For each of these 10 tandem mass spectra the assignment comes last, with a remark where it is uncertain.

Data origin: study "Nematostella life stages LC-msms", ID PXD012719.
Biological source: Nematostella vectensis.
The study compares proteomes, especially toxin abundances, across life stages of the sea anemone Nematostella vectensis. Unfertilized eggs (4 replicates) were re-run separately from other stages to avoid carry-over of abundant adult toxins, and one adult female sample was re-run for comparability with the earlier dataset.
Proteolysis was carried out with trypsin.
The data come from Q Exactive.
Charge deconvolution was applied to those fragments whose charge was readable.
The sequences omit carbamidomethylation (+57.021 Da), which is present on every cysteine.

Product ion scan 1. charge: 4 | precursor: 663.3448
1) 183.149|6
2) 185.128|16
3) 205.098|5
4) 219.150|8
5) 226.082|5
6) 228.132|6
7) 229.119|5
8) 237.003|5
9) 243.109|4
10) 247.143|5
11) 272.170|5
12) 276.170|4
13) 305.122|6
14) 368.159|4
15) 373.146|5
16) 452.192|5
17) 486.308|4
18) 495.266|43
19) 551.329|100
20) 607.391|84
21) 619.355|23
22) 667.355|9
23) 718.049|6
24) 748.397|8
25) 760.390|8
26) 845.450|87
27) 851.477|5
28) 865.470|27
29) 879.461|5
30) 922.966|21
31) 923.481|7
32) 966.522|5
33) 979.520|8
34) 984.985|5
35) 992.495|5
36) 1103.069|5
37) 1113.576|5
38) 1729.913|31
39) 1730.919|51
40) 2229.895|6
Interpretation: GFNQFVLDPIFKMFDAIMNFKK [highly likely, 90%]
Ions assigned:
1) 183.149|6 (?)
2) 185.128|16 (?)
3) 205.098|5 (b2)
4) 219.150|8 (?)
5) 226.082|5 (?)
6) 228.132|6 (?)
7) 229.119|5 (?)
8) 237.003|5 (?)
9) 243.109|4 (?)
10) 247.143|5 (?)
11) 272.170|5 (?)
12) 276.170|4 (?)
13) 305.122|6 (?)
14) 368.159|4 (?)
15) 373.146|5 (?)
16) 452.192|5 (?)
17) 486.308|4 (?)
18) 495.266|43 (?)
19) 551.329|100 (?)
20) 607.391|84 (?)
21) 619.355|23 (?)
22) 667.355|9 (y5)
23) 718.049|6 (?)
24) 748.397|8 (?)
25) 760.390|8 (y12++)
26) 845.450|87 (?)
27) 851.477|5 (y7)
28) 865.470|27 (y14++)
29) 879.461|5 (?)
30) 922.966|21 (y15++)
31) 923.481|7 (?)
32) 966.522|5 (y8)
33) 979.520|8 (y16++)
34) 984.985|5 (?)
35) 992.495|5 (b17++)
36) 1103.069|5 (?)
37) 1113.576|5 (y9)
38) 1729.913|31 (y14)
39) 1730.919|51 (y14 isotope)
40) 2229.895|6 (?)

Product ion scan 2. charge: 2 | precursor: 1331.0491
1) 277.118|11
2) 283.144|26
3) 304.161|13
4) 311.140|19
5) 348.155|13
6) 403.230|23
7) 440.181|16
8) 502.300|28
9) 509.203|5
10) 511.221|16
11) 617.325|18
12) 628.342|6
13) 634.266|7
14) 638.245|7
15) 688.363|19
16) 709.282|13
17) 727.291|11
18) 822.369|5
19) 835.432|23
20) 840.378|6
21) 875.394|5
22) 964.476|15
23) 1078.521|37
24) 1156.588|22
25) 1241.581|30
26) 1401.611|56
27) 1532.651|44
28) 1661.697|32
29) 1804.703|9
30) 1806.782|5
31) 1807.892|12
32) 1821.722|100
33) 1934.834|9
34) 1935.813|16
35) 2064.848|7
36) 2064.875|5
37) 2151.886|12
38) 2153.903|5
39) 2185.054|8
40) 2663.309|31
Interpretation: YFEASEICEMCYNEFADVVER [almost certain, 99%]
Ions assigned:
1) 277.118|11 (int FE)
2) 283.144|26 (a2)
3) 304.161|13 (y2)
4) 311.140|19 (b2)
5) 348.155|13 (int FEA)
6) 403.230|23 (y3)
7) 440.181|16 (b3)
8) 502.300|28 (y4)
9) 509.203|5 (?)
10) 511.221|16 (b4)
11) 617.325|18 (y5)
12) 628.342|6 (?)
13) 634.266|7 (?)
14) 638.245|7 (?)
15) 688.363|19 (y6)
16) 709.282|13 (b6-H2O)
17) 727.291|11 (b6)
18) 822.369|5 (b7-H2O)
19) 835.432|23 (y7)
20) 840.378|6 (b7)
21) 875.394|5 (?)
22) 964.476|15 (y8)
23) 1078.521|37 (y9)
24) 1156.588|22 (?)
25) 1241.581|30 (y10)
26) 1401.611|56 (y11)
27) 1532.651|44 (y12)
28) 1661.697|32 (y13)
29) 1804.703|9 (y14-NH3)
30) 1806.782|5 (?)
31) 1807.892|12 (?)
32) 1821.722|100 (y14)
33) 1934.834|9 (?)
34) 1935.813|16 (?)
35) 2064.848|7 (?)
36) 2064.875|5 (?)
37) 2151.886|12 (?)
38) 2153.903|5 (?)
39) 2185.054|8 (?)
40) 2663.309|31 (?)

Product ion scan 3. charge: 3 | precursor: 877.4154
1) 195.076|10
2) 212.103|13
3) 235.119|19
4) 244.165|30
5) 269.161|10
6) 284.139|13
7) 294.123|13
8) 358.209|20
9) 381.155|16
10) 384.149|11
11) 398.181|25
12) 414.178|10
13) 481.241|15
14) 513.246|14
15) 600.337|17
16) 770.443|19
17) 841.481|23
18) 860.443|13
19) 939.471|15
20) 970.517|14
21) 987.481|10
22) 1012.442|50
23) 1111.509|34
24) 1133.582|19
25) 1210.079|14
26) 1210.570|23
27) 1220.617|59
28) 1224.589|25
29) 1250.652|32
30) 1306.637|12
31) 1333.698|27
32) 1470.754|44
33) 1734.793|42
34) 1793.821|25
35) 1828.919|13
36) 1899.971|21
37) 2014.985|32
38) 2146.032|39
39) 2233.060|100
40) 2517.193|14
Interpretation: NPWSMDANLMHISYEAGILENPK [almost certain, 99%]
Ions assigned:
1) 195.076|10 (b2-NH3)
2) 212.103|13 (b2)
3) 235.119|19 (?)
4) 244.165|30 (y2)
5) 269.161|10 (?)
6) 284.139|13 (int PW)
7) 294.123|13 (?)
8) 358.209|20 (y3)
9) 381.155|16 (b3-NH3)
10) 384.149|11 (?)
11) 398.181|25 (b3)
12) 414.178|10 (?)
13) 481.241|15 (?)
14) 513.246|14 (?)
15) 600.337|17 (y5)
16) 770.443|19 (y7)
17) 841.481|23 (y8)
18) 860.443|13 (?)
19) 939.471|15 (?)
20) 970.517|14 (y9)
21) 987.481|10 (?)
22) 1012.442|50 (?)
23) 1111.509|34 (?)
24) 1133.582|19 (y10)
25) 1210.079|14 (y21++)
26) 1210.570|23 (?)
27) 1220.617|59 (y11)
28) 1224.589|25 (?)
29) 1250.652|32 (?)
30) 1306.637|12 (?)
31) 1333.698|27 (y12)
32) 1470.754|44 (y13)
33) 1734.793|42 (?)
34) 1793.821|25 (?)
35) 1828.919|13 (y16)
36) 1899.971|21 (y17)
37) 2014.985|32 (y18)
38) 2146.032|39 (y19)
39) 2233.060|100 (y20)
40) 2517.193|14 (?)

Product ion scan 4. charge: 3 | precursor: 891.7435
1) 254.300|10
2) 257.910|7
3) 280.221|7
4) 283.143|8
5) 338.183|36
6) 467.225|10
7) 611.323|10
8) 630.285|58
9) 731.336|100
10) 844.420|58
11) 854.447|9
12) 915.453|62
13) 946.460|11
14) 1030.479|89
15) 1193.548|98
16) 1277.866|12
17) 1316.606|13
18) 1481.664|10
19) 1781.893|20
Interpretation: KTAFYSTFNADSFYDALTYEYR [highly likely, 90%]
Ions assigned:
1) 254.300|10 (?)
2) 257.910|7 (?)
3) 280.221|7 (?)
4) 283.143|8 (?)
5) 338.183|36 (y2)
6) 467.225|10 (y3)
7) 611.323|10 (b5)
8) 630.285|58 (y4)
9) 731.336|100 (y5)
10) 844.420|58 (y6)
11) 854.447|9 (?)
12) 915.453|62 (y7)
13) 946.460|11 (b8)
14) 1030.479|89 (y8)
15) 1193.548|98 (y9)
16) 1277.866|12 (?)
17) 1316.606|13 (?)
18) 1481.664|10 (?)
19) 1781.893|20 (?)

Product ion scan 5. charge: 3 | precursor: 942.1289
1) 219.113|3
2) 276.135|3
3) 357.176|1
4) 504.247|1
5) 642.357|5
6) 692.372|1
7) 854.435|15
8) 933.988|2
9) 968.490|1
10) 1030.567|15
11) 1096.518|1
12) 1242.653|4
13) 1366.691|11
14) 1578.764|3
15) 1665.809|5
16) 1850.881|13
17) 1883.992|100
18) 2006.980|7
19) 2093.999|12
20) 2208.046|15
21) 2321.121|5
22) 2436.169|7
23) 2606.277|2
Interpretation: FAGLDLNSGVGQSPDAGRNPNQPTQQR [highly likely, 90%]
Ions assigned:
1) 219.113|3 (b2)
2) 276.135|3 (b3)
3) 357.176|1 (int AGLD)
4) 504.247|1 (b5)
5) 642.357|5 (?)
6) 692.372|1 (?)
7) 854.435|15 (?)
8) 933.988|2 (?)
9) 968.490|1 (y8)
10) 1030.567|15 (?)
11) 1096.518|1 (?)
12) 1242.653|4 (?)
13) 1366.691|11 (y12)
14) 1578.764|3 (y14)
15) 1665.809|5 (y15)
16) 1850.881|13 (y17)
17) 1883.992|100 (?)
18) 2006.980|7 (y19)
19) 2093.999|12 (y20)
20) 2208.046|15 (y21)
21) 2321.121|5 (y22)
22) 2436.169|7 (y23)
23) 2606.277|2 (y25)

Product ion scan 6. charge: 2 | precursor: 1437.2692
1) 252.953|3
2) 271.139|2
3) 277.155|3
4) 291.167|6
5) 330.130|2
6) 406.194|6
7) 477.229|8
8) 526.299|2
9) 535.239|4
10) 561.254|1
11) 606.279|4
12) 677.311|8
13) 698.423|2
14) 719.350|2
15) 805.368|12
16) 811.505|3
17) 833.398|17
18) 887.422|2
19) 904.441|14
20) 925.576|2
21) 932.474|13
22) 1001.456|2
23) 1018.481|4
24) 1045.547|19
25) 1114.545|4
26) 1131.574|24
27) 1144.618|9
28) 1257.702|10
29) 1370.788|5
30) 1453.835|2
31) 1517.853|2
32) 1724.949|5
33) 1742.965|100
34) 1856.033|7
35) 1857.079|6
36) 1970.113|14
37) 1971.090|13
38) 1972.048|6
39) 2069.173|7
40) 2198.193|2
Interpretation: YLEEAAQVNLPQFLLVLVNELADGSK [almost certain, 99%]
Ions assigned:
1) 252.953|3 (?)
2) 271.139|2 (int AAQ)
3) 277.155|3 (b2)
4) 291.167|6 (y3)
5) 330.130|2 (int EEA)
6) 406.194|6 (b3)
7) 477.229|8 (y5)
8) 526.299|2 (?)
9) 535.239|4 (b4)
10) 561.254|1 (?)
11) 606.279|4 (b5)
12) 677.311|8 (b6)
13) 698.423|2 (int PQFLLV)
14) 719.350|2 (y7)
15) 805.368|12 (b7)
16) 811.505|3 (?)
17) 833.398|17 (y8)
18) 887.422|2 (b8-NH3)
19) 904.441|14 (b8)
20) 925.576|2 (?)
21) 932.474|13 (y9)
22) 1001.456|2 (b9-NH3)
23) 1018.481|4 (b9)
24) 1045.547|19 (y10)
25) 1114.545|4 (b10-NH3)
26) 1131.574|24 (b10)
27) 1144.618|9 (y11)
28) 1257.702|10 (y12)
29) 1370.788|5 (y13)
30) 1453.835|2 (?)
31) 1517.853|2 (y14)
32) 1724.949|5 (y16-H2O)
33) 1742.965|100 (y16)
34) 1856.033|7 (y17)
35) 1857.079|6 (?)
36) 1970.113|14 (y18)
37) 1971.090|13 (?)
38) 1972.048|6 (?)
39) 2069.173|7 (y19)
40) 2198.193|2 (?)

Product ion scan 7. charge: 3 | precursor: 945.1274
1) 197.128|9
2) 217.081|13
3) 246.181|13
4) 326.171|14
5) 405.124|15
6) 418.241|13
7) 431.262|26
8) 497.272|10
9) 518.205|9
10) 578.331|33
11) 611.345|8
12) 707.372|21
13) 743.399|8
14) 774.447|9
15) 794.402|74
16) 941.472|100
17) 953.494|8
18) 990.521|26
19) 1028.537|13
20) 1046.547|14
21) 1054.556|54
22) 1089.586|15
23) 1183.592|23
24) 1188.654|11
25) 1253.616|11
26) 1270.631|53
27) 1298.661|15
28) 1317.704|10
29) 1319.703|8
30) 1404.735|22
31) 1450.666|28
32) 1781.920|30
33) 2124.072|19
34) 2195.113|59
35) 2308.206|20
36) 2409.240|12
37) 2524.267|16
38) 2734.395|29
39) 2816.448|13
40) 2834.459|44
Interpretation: LSISNLDFGVSDSDISELFSEFGQVK [highly likely, 90%]
Ions assigned:
1) 197.128|9 (?)
2) 217.081|13 (int SE)
3) 246.181|13 (y2)
4) 326.171|14 (?)
5) 405.124|15 (int SDSD)
6) 418.241|13 (?)
7) 431.262|26 (y4)
8) 497.272|10 (b5-H2O)
9) 518.205|9 (?)
10) 578.331|33 (y5)
11) 611.345|8 (b6-NH3)
12) 707.372|21 (y6)
13) 743.399|8 (b7)
14) 774.447|9 (?)
15) 794.402|74 (y7)
16) 941.472|100 (y8)
17) 953.494|8 (?)
18) 990.521|26 (?)
19) 1028.537|13 (b10-H2O)
20) 1046.547|14 (b10)
21) 1054.556|54 (y9)
22) 1089.586|15 (?)
23) 1183.592|23 (y10)
24) 1188.654|11 (?)
25) 1253.616|11 (y11-NH3)
26) 1270.631|53 (y11)
27) 1298.661|15 (?)
28) 1317.704|10 (?)
29) 1319.703|8 (?)
30) 1404.735|22 (?)
31) 1450.666|28 (b14)
32) 1781.920|30 (?)
33) 2124.072|19 (?)
34) 2195.113|59 (?)
35) 2308.206|20 (?)
36) 2409.240|12 (?)
37) 2524.267|16 (?)
38) 2734.395|29 (?)
39) 2816.448|13 (?)
40) 2834.459|44 (?)

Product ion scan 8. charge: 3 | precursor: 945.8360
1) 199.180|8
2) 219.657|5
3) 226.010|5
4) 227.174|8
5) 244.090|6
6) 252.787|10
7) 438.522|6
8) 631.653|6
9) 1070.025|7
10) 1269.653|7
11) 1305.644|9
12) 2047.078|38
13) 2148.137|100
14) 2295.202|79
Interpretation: LLADQFTGTAAQFLAILEALSESNRR [about even, 60%]
Ions assigned:
1) 199.180|8 (a2)
2) 219.657|5 (?)
3) 226.010|5 (?)
4) 227.174|8 (b2)
5) 244.090|6 (int DQ)
6) 252.787|10 (?)
7) 438.522|6 (?)
8) 631.653|6 (?)
9) 1070.025|7 (?)
10) 1269.653|7 (y23++)
11) 1305.644|9 (?)
12) 2047.078|38 (y19)
13) 2148.137|100 (y20)
14) 2295.202|79 (y21)

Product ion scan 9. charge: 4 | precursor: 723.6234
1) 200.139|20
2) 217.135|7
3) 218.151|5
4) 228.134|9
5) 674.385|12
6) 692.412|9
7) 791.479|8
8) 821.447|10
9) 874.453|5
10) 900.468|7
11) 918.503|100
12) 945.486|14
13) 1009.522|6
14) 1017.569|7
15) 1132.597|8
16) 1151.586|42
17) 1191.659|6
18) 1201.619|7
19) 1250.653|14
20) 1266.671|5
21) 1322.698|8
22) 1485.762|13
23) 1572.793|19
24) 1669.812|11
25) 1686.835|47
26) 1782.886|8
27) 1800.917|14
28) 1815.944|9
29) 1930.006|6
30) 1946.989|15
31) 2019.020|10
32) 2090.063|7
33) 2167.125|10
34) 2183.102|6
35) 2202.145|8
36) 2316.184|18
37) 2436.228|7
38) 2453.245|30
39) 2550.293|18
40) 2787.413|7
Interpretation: NINPHNLAAFLNSYMHRPNILNEAK [almost certain, 99%]
Ions assigned:
1) 200.139|20 (a2)
2) 217.135|7 (?)
3) 218.151|5 (y2)
4) 228.134|9 (b2)
5) 674.385|12 (?)
6) 692.412|9 (?)
7) 791.479|8 (?)
8) 821.447|10 (?)
9) 874.453|5 (b8)
10) 900.468|7 (y15++)
11) 918.503|100 (?)
12) 945.486|14 (b9)
13) 1009.522|6 (y17++)
14) 1017.569|7 (?)
15) 1132.597|8 (?)
16) 1151.586|42 (?)
17) 1191.659|6 (y10)
18) 1201.619|7 (?)
19) 1250.653|14 (?)
20) 1266.671|5 (?)
21) 1322.698|8 (y11)
22) 1485.762|13 (y12)
23) 1572.793|19 (y13)
24) 1669.812|11 (y14-NH3)
25) 1686.835|47 (y14)
26) 1782.886|8 (y15-NH3)
27) 1800.917|14 (?)
28) 1815.944|9 (?)
29) 1930.006|6 (?)
30) 1946.989|15 (y16)
31) 2019.020|10 (?)
32) 2090.063|7 (?)
33) 2167.125|10 (?)
34) 2183.102|6 (?)
35) 2202.145|8 (y19)
36) 2316.184|18 (y20)
37) 2436.228|7 (y21-NH3)
38) 2453.245|30 (y21)
39) 2550.293|18 (y22)
40) 2787.413|7 (?)

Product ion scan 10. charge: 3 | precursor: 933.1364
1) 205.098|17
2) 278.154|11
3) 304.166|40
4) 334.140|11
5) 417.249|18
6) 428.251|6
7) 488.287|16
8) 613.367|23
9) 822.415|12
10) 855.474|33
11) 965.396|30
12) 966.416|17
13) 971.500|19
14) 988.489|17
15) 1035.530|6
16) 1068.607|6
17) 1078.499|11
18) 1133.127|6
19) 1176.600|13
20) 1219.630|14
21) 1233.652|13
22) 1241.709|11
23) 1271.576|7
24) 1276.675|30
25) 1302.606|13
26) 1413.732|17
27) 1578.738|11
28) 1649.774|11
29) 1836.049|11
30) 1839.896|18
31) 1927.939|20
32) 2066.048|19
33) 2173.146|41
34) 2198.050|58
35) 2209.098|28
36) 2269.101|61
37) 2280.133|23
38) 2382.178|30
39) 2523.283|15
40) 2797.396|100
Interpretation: FEGLAAHDAMVELHGALNVIACSLMK [highly likely, 90%]
Ions assigned:
1) 205.098|17 (?)
2) 278.154|11 (y2)
3) 304.166|40 (?)
4) 334.140|11 (b3)
5) 417.249|18 (?)
6) 428.251|6 (?)
7) 488.287|16 (?)
8) 613.367|23 (?)
9) 822.415|12 (y7)
10) 855.474|33 (?)
11) 965.396|30 (?)
12) 966.416|17 (?)
13) 971.500|19 (?)
14) 988.489|17 (b19++)
15) 1035.530|6 (y9)
16) 1068.607|6 (?)
17) 1078.499|11 (?)
18) 1133.127|6 (?)
19) 1176.600|13 (?)
20) 1219.630|14 (?)
21) 1233.652|13 (?)
22) 1241.709|11 (?)
23) 1271.576|7 (b12)
24) 1276.675|30 (y12)
25) 1302.606|13 (?)
26) 1413.732|17 (y13)
27) 1578.738|11 (b15)
28) 1649.774|11 (b16)
29) 1836.049|11 (?)
30) 1839.896|18 (?)
31) 1927.939|20 (?)
32) 2066.048|19 (?)
33) 2173.146|41 (?)
34) 2198.050|58 (?)
35) 2209.098|28 (y20)
36) 2269.101|61 (?)
37) 2280.133|23 (y21)
38) 2382.178|30 (?)
39) 2523.283|15 (?)
40) 2797.396|100 (precursor)